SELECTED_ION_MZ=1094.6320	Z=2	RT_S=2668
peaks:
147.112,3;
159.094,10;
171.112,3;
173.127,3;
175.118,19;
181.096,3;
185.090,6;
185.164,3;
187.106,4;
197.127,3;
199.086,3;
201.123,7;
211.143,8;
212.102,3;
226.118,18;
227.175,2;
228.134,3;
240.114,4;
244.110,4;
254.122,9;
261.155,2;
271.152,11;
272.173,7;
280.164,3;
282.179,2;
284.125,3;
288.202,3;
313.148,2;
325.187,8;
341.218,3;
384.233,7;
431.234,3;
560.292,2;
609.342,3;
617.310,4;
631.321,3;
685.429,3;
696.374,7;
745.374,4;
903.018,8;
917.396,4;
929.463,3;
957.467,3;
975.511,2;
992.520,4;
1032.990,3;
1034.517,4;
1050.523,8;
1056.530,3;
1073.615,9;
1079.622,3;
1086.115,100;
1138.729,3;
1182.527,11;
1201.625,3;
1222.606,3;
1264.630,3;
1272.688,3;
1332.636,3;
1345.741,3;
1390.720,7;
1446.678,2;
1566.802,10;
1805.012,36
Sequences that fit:
* NRIPQSPQENLILGLNLLR	0.99
Elemental formula: C96H166N30O28; Theoretical neutral mass: 2187.2488 Da; Share of listed intensity explained: 61%; Cleavages seen: 9 of 18; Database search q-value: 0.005; Neutral mass: 2187.249 Da
Fragment ions: y1 +R at 175.12, y2 +L at 288.20, y6 at 685.43, y10 at 1138.73, y16 at 1805.01, y16++ at 903.02, b2 +NR at 271.15, b3 +I at 384.23, b5 +PQ at 609.34, b6 +S at 696.37, b9 +PQE at 1050.52, b12 +NLI at 1390.72, b2-NH3 at 254.12, p-NH3++ at 1086.12, internal LG at 171.11, internal SP at 185.09, internal IP at 211.14, internal PQ at 226.12, internal LI at 227.18, internal NL at 228.13, internal PQS at 313.15, internal NLI at 341.22

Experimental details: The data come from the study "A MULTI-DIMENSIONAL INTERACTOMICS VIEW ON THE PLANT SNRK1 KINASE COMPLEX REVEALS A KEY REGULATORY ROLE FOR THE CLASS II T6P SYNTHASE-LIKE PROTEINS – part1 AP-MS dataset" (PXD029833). The sample under study is from Arabidopsis thaliana. GSrhino tag affinity purification on IgG magnetic beads from total protein extracts (some with DSP cross-linking or digitonin, or TAP), on-bead or in-solution Trypsin/Lys-C digestion, label-free LC-MS/MS on LTQ Orbitrap Velos or Q Exactive. Digestion enzyme: trypsin.